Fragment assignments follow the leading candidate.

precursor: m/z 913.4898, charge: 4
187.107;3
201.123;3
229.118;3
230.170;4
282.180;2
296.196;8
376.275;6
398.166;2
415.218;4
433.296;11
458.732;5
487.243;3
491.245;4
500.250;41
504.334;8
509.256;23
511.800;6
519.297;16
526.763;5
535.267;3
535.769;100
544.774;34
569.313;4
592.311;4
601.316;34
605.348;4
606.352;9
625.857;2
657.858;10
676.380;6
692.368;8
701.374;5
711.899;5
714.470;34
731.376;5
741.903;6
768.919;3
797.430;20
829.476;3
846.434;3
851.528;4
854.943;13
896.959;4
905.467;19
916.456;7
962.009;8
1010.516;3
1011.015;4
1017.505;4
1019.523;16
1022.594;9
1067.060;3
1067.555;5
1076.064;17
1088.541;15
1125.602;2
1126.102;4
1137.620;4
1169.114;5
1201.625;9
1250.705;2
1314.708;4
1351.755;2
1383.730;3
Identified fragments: {"187.11": "int. SV", "201.12": "int. LS", "229.12": "int. ID", "230.17": "whole tag", "282.18": "int. PLA", "376.28": "y1", "398.17": "int. PDGQ", "415.22": "int. SVID", "433.30": "y2", "504.33": "y3", "511.80": "y8++", "519.30": "b3", "569.31": "y9++", "625.86": "y10++", "676.38": "y11++", "711.90": "y12++", "714.47": "y5", "731.38": "b5", "768.92": "y13++", "797.43": "y14++", "846.43": "y15-NH3++", "851.53": "y6", "854.94": "y15++", "896.96": "y16-NH3++", "905.47": "y16++", "916.46": "b7", "962.01": "y17++", "1010.52": "y18-H2O++", "1011.02": "y18-NH3++", "1017.51": "b8", "1019.52": "y18++", "1022.59": "y8", "1067.06": "y19-H2O++", "1067.56": "y19-NH3++", "1076.06": "y19++", "1088.54": "b9", "1125.60": "y20++", "1126.10": "y20++ isotope", "1137.62": "y9", "1169.11": "y21++", "1201.63": "b10", "1250.71": "y10", "1314.71": "b11", "1351.76": "y11", "1383.73": "b12-H2O"}
Sequences that fit:
* (+229.16)-STTPDGQTALLSVIDITDGNATLDGNHPLAGK(+229.16)	almost certain
Modified residues: a TMT 6/10/11-plex tag on the N-terminus and a TMT 6/10/11-plex tag on K32
Chemical formula: C151[13C]8H262N40[15N]2O55
Calculated monoisotopic mass: 3649.9205 Da
Precursor mass error: +2.6 ppm
Intensity explained: 51%
Protein's organism: Oceanidesulfovibrio marinus
Precursor neutral mass: 3649.930 Da
Order not fixed by the main ion series: S1-T3, P4-D5, G6-Q7, G25-N26, P28-L29

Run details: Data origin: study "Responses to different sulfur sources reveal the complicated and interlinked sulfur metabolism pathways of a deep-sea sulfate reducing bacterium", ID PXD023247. Sampled organism(s): Oceanidesulfovibrio marinus. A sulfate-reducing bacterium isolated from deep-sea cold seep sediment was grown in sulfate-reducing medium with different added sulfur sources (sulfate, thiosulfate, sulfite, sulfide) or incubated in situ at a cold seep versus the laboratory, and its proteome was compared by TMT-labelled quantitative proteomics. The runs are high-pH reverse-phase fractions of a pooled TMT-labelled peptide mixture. The protease here was trypsin. Precursors were fragmented using HCD; instrument: Q Exactive Plus.